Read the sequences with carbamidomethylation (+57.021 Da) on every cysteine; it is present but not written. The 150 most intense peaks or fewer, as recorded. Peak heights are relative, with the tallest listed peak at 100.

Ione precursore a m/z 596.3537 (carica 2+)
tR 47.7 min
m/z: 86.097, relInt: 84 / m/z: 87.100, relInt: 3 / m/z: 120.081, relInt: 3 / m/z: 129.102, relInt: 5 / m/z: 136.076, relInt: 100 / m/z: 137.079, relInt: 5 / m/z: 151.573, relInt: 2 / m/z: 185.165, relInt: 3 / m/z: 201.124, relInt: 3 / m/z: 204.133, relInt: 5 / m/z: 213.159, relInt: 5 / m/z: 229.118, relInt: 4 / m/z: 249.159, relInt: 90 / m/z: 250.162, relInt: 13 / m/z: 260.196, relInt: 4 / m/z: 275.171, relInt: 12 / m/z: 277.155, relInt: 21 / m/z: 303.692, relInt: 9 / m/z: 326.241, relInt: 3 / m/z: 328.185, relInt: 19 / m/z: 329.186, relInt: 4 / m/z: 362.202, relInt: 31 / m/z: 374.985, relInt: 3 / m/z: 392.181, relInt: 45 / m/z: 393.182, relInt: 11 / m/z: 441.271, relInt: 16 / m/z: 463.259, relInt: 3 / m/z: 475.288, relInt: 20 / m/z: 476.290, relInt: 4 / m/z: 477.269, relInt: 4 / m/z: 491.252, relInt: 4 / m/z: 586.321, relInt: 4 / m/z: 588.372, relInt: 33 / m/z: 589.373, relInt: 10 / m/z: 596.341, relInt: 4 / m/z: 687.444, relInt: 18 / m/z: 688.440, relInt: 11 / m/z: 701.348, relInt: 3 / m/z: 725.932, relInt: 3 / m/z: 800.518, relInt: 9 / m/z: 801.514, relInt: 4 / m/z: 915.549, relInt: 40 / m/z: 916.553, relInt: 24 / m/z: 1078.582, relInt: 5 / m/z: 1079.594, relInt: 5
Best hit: LYDLVIISAGK [almost certain]
Mods: none; Elemental formula: C56H94N12O16; Theoretical neutral mass: 1190.6911 Da; Error: +1.5 ppm; Cleavages seen: 8 of 10; From protein: Oxygenase subunit protein (RAM_26830, A0A9R0UAK2); Location: 137-147; Taxon: Amycolatopsis mediterranei
Fragment matches:
- 136.076: imm(Y)
- 249.159: a2
- 86.097: imm(L/I)
- 392.181: b3
- 915.549: y9
- 588.372: y6
- 362.202: y4
- 916.553: y9 13C
- 277.155: b2
- 475.288: y5
- 328.185: int DLV
- 687.444: y7
- 441.271: int DLVI
- 250.162: a2 13C
- 275.171: y3
- 393.182: b3 13C
- 589.373: y6 13C
- 800.518: y8
- 137.079: imm(Y) 13C
- 213.159: int LV
- 204.133: y2
- 129.102: y1-18
- 229.118: int DL
- 586.321: b5-18
- 329.186: int DLV 13C
- 476.290: y5 13C
- 491.252: int YDLV
- 201.124: int IS
- 326.241: int LVI
- 87.100: imm(L/I) 13C
- 185.165: int LV-28

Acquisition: Organism: Amycolatopsis mediterranei S699. Sample conditions: material: cells. The sample was digested using trypsin. Instrument for these spectra: Q Exactive.